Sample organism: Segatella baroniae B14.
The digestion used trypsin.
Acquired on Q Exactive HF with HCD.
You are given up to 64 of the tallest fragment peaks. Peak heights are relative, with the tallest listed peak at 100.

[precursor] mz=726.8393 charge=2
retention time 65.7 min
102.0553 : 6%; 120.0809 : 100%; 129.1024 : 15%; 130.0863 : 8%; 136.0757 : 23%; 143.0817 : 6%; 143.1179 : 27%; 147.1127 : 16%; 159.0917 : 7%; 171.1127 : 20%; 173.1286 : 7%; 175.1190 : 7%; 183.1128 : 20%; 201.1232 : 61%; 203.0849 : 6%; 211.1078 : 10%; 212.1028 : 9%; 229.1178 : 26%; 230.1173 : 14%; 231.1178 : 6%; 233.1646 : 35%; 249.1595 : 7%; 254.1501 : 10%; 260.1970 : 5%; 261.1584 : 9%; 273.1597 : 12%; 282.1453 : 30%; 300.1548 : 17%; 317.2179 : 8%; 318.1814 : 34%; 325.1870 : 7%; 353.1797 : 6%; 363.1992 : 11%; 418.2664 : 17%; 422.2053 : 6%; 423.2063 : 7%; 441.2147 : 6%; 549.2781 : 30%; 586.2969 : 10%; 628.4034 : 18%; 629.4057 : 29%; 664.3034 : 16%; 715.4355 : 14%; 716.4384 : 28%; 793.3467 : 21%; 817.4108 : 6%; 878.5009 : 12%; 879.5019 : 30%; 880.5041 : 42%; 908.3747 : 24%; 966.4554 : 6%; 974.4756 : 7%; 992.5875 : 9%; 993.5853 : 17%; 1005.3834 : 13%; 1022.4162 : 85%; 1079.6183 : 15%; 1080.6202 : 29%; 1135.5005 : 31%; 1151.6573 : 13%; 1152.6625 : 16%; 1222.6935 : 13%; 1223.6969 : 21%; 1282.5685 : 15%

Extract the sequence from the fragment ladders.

With m/z 726.8393 and charge 2+, the precursor has a neutral mass of 1451.664 Da.

y fragments, read from the C-terminus, starting with one water and one proton (19.018):
y1 175.1190: +156.1012 = R
y3 363.1992: +188.0802 = a gap that fits G + M, or S + T (order open)
y4 549.2781: +186.0789 = W
y5 664.3034: +115.0253 = D
y6 793.3467: +129.0433 = E
y7 908.3747: +115.0280 = D
y8 1022.4162: +114.0415 = N
y9 1135.5005: +113.0843 = L/I
y10 1282.5685: +147.0680 = F
Last y ion to whole peptide (MH+): 170.10 = a gap that fits A + V, or G + L/I (order open)

Beginning at a proton (1.007), read the b ions from the N-terminus:
b2 171.1127: +170.1054 = a gap that fits A + V, or G + L/I (order open)
b3 318.1814: +147.0687 = F

Together the steps give (170.1054 Da)FLNDEDW(188.0802 Da)R, with each open stretch written as its mass. L = Leu or Ile.

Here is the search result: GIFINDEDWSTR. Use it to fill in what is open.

170.1054 Da is GI, whose residues add up to 170.106.
188.0802 Da is ST, whose residues add up to 188.080.
Whole peptide: calculated 1451.668 Da, measured 1451.664.

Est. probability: 99%
Fragment annotation: y1 175.1190; y3 363.1992; y4 549.2781; y5 664.3034; y6 793.3467; y7 908.3747; y8 1022.4162; y9 1135.5005; y10 1282.5685; b2 171.1127; b3 318.1814; y8-NH3 1005.3834; a2 143.1179; imm(E) 102.0553; imm(F) 120.0809; imm(W) 159.0917